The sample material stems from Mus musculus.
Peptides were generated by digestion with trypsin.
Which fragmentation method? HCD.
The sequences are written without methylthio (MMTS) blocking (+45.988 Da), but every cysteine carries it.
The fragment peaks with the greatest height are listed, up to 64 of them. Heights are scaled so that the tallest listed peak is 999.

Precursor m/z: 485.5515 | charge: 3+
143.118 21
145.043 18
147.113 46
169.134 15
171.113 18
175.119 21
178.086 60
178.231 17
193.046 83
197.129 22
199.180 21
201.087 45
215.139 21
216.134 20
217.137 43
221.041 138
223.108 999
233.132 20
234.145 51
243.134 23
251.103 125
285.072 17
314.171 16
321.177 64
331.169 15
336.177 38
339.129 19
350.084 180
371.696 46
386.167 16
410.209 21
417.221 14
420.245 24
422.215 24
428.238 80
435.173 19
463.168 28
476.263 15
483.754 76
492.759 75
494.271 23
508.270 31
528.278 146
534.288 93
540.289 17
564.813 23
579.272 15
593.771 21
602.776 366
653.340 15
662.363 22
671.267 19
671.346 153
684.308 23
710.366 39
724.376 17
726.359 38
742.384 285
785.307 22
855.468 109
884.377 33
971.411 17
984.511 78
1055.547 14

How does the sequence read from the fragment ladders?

Precursor m/z 485.5515 at 3+ works out to 1453.633 Da neutral mass.

y ladder as read from the C-terminus, with water plus a proton (19.018) as the base:
y1 147.113: +128.095 = K
y2 234.145: +87.032 = S
y3 321.177: +87.032 = S
y4 420.245: +99.068 = V
y5 534.288: +114.043 = N
y6 671.346: +137.058 = H
y7 742.384: +71.038 = A
y8 855.468: +113.084 = L/I
y9 984.511: +129.043 = E
y10 1055.547: +71.036 = A
MH+ minus the last y ion: 399.09 = residues not identified by this step

Combined: [399.09]AELAHNVSSK. These steps give only the mass of each gap. Each L may be isoleucine.

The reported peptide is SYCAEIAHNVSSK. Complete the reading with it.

399.09 = SYC[Methylthio] (calculated 399.092)
The peptide's calculated mass is 1453.633 Da.

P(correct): 99%
Ion assignments: 147.11 [y(1) +K], 234.15 [y(2) +S], 321.18 [y(3) +S], 420.25 [y(4) +V], 534.29 [y(5) +N], 671.35 [y(6) +H], 336.18 [y(6) 2+], 742.38 [y(7) +A], 371.70 [y(7) 2+], 855.47 [y(8) +I], 428.24 [y(8) 2+], 984.51 [y(9) +E], 492.76 [y(9) 2+], 1055.55 [y(10) +A], 528.28 [y(10) 2+], 602.78 [y(11) 2+ +C], 684.31 [y(12) 2+ +Y], 251.10 [b(2) +SY], 216.13 [y(2)-H2O], 653.34 [y(6)-H2O], 724.38 [y(7)-H2O], 483.75 [y(9)-H2O 2+], 593.77 [y(11)-H2O 2+], 223.11 [a(2)], 193.05 [int CA-CO], 201.09 [int AE], 215.14 [int EI-CO], 221.04 [int CA], 243.13 [int EI], 314.17 [int AEI], 350.08 [int CAE], 422.22 [int AHNV], 463.17 [int CAEI]